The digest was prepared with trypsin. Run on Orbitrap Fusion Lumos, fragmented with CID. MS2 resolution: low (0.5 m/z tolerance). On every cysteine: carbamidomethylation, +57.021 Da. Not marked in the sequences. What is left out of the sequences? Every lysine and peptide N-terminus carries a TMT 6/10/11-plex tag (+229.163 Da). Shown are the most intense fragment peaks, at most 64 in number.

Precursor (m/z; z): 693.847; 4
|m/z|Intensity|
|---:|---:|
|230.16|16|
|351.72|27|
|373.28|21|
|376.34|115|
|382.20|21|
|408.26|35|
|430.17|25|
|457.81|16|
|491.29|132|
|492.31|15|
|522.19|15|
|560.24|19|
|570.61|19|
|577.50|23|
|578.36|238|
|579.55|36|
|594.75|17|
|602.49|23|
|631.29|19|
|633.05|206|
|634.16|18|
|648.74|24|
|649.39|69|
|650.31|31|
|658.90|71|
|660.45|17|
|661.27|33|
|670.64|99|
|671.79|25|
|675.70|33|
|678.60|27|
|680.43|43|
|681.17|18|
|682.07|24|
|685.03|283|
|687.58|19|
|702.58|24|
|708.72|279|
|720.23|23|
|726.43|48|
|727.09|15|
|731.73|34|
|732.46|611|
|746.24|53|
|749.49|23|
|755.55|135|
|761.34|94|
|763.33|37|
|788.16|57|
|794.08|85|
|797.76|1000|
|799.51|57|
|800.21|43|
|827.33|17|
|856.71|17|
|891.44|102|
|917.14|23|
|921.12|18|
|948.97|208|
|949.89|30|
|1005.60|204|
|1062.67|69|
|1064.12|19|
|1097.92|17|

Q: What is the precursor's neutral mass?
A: By the relation M = (m/z − 1.00728) × 4, M is 2771.359 Da.

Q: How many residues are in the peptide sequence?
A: 21 amino acid residues.

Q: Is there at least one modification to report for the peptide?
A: No modification to report.

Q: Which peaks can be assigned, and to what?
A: 376.34 [y1 +K] | 491.29 [y2 +D] | 578.36 [y3 +S] | 649.39 [y4 +A] | 763.33 [y5 +N] | 382.20 [y5++] | 351.72 [b4++] | 408.26 [b5++ +I] | 602.49 [b8++ +VEC] | 658.90 [b9++ +L] | 891.44 [b14++] | 948.97 [b15++ +D] | 633.05 [b15+++] | 1005.60 [b16++ +L] | 670.64 [b16+++] | 708.72 [b17+++ +N] | 732.46 [b18+++ +A] | 761.34 [b19+++ +S] | 492.31 [y2 iso1] | 579.55 [y3 iso1] | 650.31 [y4 iso1]

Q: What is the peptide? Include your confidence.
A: GYHDIVECLAEHGADLNASDK
Chance of being right: 0.99

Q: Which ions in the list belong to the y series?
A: y1, y2, y3, y4 and y5.

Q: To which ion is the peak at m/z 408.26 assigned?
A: m/z 408.26 represents b5++, namely the first 5 residues (GYHDI), charge 2+.

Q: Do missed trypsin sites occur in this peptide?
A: Zero.

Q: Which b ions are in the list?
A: b4, b5, b8, b9, b14, b15, b16, b17, b18 and b19.